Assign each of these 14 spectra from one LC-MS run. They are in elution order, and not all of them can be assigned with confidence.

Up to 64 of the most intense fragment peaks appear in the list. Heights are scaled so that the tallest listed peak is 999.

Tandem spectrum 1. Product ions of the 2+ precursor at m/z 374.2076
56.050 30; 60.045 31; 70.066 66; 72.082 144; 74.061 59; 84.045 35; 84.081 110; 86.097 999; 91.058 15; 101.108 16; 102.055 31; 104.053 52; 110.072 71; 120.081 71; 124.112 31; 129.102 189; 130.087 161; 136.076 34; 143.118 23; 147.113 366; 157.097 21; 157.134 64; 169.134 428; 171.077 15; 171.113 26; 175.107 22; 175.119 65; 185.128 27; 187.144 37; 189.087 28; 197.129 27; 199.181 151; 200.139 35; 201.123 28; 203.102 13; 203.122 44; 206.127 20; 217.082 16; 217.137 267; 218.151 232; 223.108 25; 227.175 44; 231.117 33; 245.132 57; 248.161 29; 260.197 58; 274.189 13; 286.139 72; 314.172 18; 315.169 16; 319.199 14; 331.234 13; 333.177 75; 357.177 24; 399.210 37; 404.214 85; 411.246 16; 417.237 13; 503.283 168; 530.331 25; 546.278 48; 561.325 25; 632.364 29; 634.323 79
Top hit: LMVADAK
Reliability: 0.98
Not ruled out: -
What each peak is:
72.082  imm V
84.081  imm K-NH3
86.097  imm L/I
101.108  imm K
104.053  imm M
129.102  y1-H2O
130.087  y1-NH3
143.118  internal-VA-CO
147.113  y1
171.113  internal-VA
200.139  y2-H2O
201.123  y2-NH3
203.122  internal-MV-CO
217.137  a2
218.151  y2
231.117  internal-MV
245.132  b2
286.139  internal-VAD
315.169  y3-H2O
333.177  y3
357.177  internal-VADA
404.214  y4
503.283  y5
634.323  y6

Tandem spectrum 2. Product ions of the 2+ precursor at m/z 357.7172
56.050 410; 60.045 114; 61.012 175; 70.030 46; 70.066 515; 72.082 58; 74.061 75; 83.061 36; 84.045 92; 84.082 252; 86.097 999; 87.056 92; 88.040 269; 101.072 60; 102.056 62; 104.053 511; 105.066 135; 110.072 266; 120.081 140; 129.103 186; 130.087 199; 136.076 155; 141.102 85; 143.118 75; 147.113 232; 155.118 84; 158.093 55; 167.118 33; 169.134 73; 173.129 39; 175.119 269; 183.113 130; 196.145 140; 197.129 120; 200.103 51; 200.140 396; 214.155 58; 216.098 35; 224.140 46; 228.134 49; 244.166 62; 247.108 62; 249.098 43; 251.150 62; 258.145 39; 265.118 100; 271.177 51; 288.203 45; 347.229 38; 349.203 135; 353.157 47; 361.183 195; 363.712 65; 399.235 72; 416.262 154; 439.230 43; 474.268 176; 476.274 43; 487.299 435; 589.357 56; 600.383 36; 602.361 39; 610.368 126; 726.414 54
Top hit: NLALAGR
Reliability: 0.60
Not ruled out: -
What each peak is:
86.097  imm L/I
87.056  a1
158.093  y1-NH3
175.119  y1
200.140  a2
228.134  b2
271.177  a3
349.203  prec-NH3++
399.235  y4-NH3
416.262  y4
487.299  y5
600.383  y6

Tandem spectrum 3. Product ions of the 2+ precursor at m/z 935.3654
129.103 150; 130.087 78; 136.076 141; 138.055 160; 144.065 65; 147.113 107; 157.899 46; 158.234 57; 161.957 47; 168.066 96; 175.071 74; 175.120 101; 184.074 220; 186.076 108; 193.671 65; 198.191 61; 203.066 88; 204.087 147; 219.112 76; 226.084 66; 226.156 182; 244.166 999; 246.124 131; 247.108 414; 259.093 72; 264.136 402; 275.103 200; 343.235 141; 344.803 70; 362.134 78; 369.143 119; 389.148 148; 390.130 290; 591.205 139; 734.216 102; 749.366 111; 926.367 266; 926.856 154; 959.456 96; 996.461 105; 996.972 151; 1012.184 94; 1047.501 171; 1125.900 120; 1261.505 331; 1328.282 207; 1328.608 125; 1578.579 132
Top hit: QYDSDGDDDEEEEVPK
Reliability: 0.90
Not ruled out: -
What each peak is:
129.103  y1-H2O
130.087  y1-NH3
136.076  imm Y
147.113  y1
175.071  internal-DS-CO
203.066  internal-DS
226.156  y2-H2O
244.166  y2
259.093  internal-EE
264.136  a2
275.103  b2-NH3
343.235  y3
389.148  b3-H2O
390.130  b3-NH3
591.205  b5-H2O
926.367  prec-H2O++
926.856  prec-NH3++
1261.505  y11
1578.579  y14

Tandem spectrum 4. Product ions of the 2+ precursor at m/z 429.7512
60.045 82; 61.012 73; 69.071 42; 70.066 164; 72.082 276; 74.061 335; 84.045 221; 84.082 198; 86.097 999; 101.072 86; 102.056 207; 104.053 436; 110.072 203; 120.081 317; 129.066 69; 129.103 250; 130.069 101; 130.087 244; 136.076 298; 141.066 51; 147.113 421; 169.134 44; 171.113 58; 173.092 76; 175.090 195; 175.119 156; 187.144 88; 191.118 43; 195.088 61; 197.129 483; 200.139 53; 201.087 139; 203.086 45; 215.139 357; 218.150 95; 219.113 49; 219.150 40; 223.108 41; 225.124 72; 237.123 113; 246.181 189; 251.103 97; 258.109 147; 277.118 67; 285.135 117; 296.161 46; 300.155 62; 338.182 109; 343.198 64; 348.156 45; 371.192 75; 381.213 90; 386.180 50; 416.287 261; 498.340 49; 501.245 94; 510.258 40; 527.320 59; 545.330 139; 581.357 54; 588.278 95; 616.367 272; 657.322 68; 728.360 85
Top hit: ELAEGLVK
Reliability: 0.90
Not ruled out: -
What each peak is:
72.082  imm V
84.045  imm E-H2O
84.082  imm K-NH3
86.097  imm L/I
102.056  a1
129.103  y1-H2O
130.087  y1-NH3
147.113  y1
215.139  a2
225.124  b2-H2O
246.181  y2
258.109  internal-AEG
296.161  b3-H2O
300.155  internal-EGL
371.192  internal-LAEG
416.287  y4
527.320  y5-H2O
545.330  y5
616.367  y6

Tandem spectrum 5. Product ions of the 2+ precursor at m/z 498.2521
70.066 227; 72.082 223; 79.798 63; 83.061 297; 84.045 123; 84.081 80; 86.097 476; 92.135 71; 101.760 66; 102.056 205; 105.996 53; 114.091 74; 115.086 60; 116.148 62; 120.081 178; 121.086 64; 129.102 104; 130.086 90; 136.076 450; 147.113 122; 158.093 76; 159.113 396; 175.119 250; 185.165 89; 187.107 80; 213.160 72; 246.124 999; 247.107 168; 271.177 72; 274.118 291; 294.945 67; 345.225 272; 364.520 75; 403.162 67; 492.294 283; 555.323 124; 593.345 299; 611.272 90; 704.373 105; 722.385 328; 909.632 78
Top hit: LC[Carbamidomethyl]EGTLFR
Reliability: 0.35
Not ruled out: -
What each peak is:
84.045  imm E-H2O
86.097  imm L/I
102.056  imm E
120.081  imm F
158.093  y1-NH3
175.119  y1
246.124  a2
274.118  b2
403.162  b3
593.345  y5
704.373  y6-H2O
722.385  y6

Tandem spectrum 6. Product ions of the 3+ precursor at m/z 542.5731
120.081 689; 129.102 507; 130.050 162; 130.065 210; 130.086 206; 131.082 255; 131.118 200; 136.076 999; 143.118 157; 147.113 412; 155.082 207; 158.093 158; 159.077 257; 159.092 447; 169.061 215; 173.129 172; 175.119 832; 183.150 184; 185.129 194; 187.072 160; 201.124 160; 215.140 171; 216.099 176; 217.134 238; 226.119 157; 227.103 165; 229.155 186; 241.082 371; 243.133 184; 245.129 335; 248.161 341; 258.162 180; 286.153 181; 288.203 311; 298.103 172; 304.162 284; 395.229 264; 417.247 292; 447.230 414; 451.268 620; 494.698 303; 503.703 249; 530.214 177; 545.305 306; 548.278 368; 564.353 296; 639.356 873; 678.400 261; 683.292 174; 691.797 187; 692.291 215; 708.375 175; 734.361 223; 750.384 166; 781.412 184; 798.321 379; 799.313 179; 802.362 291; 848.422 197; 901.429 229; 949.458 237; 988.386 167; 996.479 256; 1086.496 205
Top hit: unknown

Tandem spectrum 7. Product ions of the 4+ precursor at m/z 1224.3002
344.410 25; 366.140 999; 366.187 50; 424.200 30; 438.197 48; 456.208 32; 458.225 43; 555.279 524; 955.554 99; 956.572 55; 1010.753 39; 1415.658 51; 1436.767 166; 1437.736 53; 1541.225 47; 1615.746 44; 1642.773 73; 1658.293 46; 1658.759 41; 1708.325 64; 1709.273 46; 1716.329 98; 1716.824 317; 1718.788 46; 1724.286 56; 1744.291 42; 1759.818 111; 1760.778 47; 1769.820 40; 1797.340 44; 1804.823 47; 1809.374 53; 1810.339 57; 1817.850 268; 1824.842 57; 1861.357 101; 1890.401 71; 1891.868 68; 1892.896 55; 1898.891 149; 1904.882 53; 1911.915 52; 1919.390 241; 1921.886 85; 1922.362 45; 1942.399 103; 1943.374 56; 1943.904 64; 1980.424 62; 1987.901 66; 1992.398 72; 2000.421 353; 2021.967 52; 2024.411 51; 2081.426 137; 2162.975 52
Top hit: unidentified

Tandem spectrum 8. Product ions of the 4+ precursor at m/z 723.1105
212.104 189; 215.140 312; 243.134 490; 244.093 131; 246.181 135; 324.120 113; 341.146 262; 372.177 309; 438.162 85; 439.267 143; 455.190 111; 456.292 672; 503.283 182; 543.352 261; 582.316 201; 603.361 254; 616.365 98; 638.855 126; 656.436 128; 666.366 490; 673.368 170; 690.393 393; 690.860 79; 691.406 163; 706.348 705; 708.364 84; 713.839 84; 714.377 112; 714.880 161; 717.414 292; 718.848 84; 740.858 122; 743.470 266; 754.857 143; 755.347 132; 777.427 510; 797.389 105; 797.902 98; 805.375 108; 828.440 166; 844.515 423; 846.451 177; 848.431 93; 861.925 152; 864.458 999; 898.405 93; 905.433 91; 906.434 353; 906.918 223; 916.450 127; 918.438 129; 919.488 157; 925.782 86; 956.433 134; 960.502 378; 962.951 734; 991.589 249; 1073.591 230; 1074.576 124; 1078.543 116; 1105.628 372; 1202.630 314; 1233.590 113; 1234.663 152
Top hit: no peptide assigned
A peptide near this m/z would explain some peaks: NPENFTSLSPIVK (2+, m/z 723.39): b2 212.104, y2 246.181, b3 341.146, b4 455.190, y5 543.352, y6 656.436, y7 743.470, y8 844.515, y9 991.589, y10 1105.628, y11 1234.663

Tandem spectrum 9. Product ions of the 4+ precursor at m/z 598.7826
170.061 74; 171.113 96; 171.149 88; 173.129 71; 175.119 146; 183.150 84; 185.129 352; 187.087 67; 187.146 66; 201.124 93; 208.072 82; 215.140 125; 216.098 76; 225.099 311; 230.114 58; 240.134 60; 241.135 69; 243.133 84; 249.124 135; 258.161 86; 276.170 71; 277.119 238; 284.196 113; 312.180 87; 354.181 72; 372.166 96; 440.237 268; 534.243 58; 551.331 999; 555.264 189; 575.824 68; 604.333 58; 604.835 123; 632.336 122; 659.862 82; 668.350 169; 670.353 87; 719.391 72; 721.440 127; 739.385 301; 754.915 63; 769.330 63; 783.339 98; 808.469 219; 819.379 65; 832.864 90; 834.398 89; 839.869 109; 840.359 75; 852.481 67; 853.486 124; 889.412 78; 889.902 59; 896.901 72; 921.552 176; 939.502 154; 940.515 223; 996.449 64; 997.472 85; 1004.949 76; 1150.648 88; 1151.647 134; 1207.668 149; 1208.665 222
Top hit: no reliable match
A peptide near this m/z would explain some peaks: IAVATQGPISIAIDAGHR (3+, m/z 597.34): y1 175.119, b2 185.129, b3 284.196, y2 312.180, y4 440.237, y5 555.264, y6 668.350, y7 739.385, y9 939.502

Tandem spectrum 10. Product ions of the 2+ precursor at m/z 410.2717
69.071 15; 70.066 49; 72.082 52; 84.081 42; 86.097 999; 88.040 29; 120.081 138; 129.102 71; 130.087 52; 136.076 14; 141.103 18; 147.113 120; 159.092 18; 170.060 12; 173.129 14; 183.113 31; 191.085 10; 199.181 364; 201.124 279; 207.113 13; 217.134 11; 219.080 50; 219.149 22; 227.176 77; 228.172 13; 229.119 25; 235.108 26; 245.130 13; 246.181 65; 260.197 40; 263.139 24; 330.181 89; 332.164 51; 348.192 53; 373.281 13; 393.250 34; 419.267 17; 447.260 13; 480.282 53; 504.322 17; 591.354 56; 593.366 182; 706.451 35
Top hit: IILSFVK
Reliability: 0.75
Not ruled out: LILSFVK [0.20]
Mass alone cannot separate the I and L versions.
What each peak is, assuming the first:
72.082  imm V
84.081  imm K-NH3
86.097  imm L/I
120.081  imm F
129.102  y1-H2O
130.087  y1-NH3
147.113  y1
173.129  internal-LS-CO
183.113  internal-LS-H2O
199.181  a2
201.124  internal-LS
207.113  internal-SF-CO
227.176  b2
228.172  y2-H2O
235.108  internal-SF
246.181  y2
330.181  internal-LSF-H2O
348.192  internal-LSF
393.250  y3
447.260  internal-LSFV
480.282  y4
593.366  y5
706.451  y6

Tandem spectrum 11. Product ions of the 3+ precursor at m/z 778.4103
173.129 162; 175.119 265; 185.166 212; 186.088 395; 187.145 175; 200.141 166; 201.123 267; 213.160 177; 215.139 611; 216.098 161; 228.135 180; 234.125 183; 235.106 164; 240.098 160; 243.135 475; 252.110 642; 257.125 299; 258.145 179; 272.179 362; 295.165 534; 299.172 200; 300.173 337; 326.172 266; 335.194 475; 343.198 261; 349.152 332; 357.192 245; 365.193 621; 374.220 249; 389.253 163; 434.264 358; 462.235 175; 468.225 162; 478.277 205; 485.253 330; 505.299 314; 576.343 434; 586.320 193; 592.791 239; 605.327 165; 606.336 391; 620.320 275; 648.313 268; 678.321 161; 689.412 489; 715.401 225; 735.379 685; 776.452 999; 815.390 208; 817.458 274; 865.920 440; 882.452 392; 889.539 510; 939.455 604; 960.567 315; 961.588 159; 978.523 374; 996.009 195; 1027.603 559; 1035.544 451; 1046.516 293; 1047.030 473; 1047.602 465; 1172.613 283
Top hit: unassigned

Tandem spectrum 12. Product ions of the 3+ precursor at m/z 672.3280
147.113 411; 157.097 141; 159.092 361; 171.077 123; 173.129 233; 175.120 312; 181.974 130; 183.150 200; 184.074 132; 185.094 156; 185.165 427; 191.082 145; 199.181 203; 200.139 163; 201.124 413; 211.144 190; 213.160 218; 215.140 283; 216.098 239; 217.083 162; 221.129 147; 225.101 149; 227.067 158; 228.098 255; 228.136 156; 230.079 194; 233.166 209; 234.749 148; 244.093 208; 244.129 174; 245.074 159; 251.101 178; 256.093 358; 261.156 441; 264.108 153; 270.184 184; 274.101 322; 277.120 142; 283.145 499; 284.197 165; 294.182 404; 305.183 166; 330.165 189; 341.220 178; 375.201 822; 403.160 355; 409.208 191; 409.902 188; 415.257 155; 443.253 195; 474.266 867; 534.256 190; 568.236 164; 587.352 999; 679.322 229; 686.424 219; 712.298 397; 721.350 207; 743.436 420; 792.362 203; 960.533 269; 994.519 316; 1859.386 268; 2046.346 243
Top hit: none found

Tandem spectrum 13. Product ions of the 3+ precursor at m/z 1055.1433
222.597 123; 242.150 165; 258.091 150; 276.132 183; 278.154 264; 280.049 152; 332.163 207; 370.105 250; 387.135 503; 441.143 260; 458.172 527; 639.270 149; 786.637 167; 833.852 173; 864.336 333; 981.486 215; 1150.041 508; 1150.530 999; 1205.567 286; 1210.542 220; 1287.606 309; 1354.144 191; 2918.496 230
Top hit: none found

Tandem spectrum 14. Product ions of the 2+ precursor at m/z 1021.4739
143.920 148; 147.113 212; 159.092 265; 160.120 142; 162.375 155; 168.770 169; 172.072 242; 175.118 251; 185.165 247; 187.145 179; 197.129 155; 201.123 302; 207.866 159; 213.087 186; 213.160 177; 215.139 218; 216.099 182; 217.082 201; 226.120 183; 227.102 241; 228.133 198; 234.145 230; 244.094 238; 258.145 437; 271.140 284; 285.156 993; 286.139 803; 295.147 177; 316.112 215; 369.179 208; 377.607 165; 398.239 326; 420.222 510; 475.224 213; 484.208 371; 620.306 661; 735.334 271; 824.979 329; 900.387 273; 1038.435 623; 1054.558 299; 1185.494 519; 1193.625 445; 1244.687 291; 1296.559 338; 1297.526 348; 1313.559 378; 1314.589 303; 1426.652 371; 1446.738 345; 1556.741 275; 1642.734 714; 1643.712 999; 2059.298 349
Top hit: no confident match

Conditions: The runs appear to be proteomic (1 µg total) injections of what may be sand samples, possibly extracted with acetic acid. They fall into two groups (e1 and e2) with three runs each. The sample was digested using trypsin. Which fragmentation method? HCD.